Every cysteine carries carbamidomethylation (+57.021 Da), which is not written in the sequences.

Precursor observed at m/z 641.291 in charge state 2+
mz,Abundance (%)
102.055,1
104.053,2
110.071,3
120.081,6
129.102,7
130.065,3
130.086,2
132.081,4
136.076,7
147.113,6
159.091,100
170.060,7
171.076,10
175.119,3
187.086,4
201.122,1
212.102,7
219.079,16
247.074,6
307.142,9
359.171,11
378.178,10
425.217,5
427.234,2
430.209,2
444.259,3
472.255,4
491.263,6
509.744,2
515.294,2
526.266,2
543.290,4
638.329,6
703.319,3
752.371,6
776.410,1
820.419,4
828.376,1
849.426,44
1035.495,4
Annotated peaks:
147.113	y(1)
307.142	y(2)
378.178	y(3)
491.263	y(4)
638.329	y(5)
752.371	y(6)
849.426	y(7)
425.217	y(7)++
1035.495	y(8)
247.074	b(2)
129.102	y(1)-H2O
130.086	y(1)-NH3
509.744	y(8)-NH3++
219.079	a(2)
212.102	internal-PN
359.171	internal-PNF
472.255	internal-PNFL
543.290	internal-PNFLA
703.319	internal-PNFLAC
104.053	immonium M
120.081	immonium F
159.091	immonium W
Peptide call: DMWPNFLACK
ID confidence: 0.99
PTMs: only the fixed ones
Explained intensity: 81%
Bonds covered: 8 of 9
Neutral mass: 1280.567 Da
Order taken from the database: D1-M2

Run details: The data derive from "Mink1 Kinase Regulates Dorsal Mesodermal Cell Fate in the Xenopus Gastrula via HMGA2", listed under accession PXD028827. The analysed material came from Xenopus tropicalis. The sample: material: whole embryo lysate, soluble fraction; genotype: mink1 crispant; treatment: Cas9 with mink1 sgRNA injection; time: stage 11.5. The measurements were made on LTQ Orbitrap Elite.